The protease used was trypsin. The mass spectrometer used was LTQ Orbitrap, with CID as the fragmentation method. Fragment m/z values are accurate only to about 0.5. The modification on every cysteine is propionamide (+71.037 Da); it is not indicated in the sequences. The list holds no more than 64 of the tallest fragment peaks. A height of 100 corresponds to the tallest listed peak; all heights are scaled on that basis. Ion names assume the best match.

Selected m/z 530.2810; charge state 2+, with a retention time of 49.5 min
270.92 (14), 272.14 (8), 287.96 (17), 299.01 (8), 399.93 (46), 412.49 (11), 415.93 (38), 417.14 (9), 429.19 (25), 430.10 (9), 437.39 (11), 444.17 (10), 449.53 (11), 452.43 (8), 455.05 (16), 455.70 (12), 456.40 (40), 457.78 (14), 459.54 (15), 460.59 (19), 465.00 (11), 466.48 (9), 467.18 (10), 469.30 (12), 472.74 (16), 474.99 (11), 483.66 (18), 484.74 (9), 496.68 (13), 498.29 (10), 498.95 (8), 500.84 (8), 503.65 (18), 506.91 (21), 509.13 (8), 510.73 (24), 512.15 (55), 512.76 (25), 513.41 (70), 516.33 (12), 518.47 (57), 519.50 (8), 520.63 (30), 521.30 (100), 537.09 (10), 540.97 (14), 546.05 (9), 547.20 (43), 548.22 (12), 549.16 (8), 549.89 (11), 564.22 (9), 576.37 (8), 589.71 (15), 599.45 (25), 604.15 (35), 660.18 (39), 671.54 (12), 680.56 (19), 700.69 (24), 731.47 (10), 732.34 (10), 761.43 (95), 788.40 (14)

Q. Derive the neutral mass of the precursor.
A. 1058.547 Da, the result of (m/z minus 1.00728) times 2.

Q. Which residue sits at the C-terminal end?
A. Arginine (R).

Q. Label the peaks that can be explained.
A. 456.40 y(4); 513.41 y(5) +G; 660.18 y(6) +F; 761.43 y(7) +T; 299.01 b(4); 547.20 b(6) +TF; 604.15 b(7) +G; 788.40 b(9) +PS; 576.37 a(7); 521.30 parent-H2O(2+); 548.22 b(6) 13C

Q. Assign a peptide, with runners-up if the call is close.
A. GGAITFGPSPR
Probability: 0.99

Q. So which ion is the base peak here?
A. The peak at m/z 521.30 is parent-H2O(2+): the whole peptide after loss of water.

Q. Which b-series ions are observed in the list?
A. b4, b6, b7 and b9.

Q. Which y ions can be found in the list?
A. y4, y5, y6 and y7.